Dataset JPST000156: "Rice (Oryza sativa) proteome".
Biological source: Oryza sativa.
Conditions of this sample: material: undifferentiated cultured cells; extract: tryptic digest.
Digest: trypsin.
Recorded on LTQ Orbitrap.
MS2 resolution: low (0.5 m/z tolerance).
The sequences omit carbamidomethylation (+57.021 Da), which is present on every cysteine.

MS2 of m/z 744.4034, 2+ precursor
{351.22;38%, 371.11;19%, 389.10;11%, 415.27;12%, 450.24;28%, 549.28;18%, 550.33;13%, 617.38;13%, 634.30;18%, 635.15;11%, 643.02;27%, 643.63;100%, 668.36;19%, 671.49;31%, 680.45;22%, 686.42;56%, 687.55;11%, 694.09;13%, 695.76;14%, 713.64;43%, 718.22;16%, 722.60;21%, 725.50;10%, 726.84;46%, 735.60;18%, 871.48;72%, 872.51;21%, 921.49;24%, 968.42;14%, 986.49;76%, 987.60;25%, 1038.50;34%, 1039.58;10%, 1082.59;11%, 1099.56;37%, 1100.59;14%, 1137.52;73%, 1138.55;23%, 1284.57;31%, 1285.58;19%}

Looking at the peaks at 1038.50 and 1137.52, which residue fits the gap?
The match is valine (V): gap 99.02, residue mass 99.07.

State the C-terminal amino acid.
K (lysine).

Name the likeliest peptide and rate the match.
TTWLDGKHVVFGK (confidence 99%)

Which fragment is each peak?
y3 (351.22), y4 (450.24), y5 (549.28), y6 (686.42), y8 (871.48), y9 (986.49), y10 (1099.56), y11++ (643.63), y12++ (694.09), b3 (389.10), b5 (617.38), b9 (1038.50), b10 (1137.52), b11 (1284.57), b12++ (671.49), y6-H2O (668.36), y9-H2O (968.42), y10-NH3 (1082.59), b3-H2O (371.11), b8-H2O (921.49), precursor-H2O++ (735.60), y6 isotope (687.55), y8 isotope (872.51), y9 isotope (987.60), b9 isotope (1039.58), y10 isotope (1100.59), b10 isotope (1138.55)

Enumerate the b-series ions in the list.
b3, b5, b9, b10, b11 and b12.

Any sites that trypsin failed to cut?
Yes: after K7 (1 in all).